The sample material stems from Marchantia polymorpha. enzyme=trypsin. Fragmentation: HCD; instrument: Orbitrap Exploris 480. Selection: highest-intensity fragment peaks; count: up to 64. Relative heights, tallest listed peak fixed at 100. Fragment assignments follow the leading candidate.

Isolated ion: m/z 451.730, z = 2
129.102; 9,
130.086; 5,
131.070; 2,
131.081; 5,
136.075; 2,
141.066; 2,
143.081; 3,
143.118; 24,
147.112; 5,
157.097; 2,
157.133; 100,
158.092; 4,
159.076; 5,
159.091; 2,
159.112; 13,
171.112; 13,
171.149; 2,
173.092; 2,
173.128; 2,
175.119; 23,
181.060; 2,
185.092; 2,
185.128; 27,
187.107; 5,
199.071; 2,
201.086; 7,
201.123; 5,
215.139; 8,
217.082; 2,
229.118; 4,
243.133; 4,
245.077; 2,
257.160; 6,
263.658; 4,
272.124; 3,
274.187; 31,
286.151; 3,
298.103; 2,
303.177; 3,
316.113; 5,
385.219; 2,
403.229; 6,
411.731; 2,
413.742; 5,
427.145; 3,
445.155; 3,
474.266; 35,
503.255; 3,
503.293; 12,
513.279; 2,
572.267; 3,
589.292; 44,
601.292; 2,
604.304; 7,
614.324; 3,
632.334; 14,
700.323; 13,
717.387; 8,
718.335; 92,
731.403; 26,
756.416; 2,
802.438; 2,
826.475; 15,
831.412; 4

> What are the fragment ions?
y(1) +R 175.12, y(2) +V 274.19, y(3) +E 403.23, y(4) +A 474.27, y(5) +D 589.29, y(6) +E 718.34, y(7) +L 831.41, b(2) +AL 185.13, y(1)-NH3 158.09, y(2)-NH3 257.16, y(3)-H2O 385.22, y(5)-NH3 572.27, y(6)-H2O 700.32, a(2) 157.13, internal AE-CO 173.09, internal AE 201.09, internal EV-CO 201.12, internal LE-CO 215.14, internal ED-CO 217.08, internal EV 229.12, internal LE 243.13, internal ED 245.08, internal EDA-H2O 298.10, internal EDA 316.11, internal EDAE 445.16

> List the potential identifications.
ALEDAEVR (confidence 99%)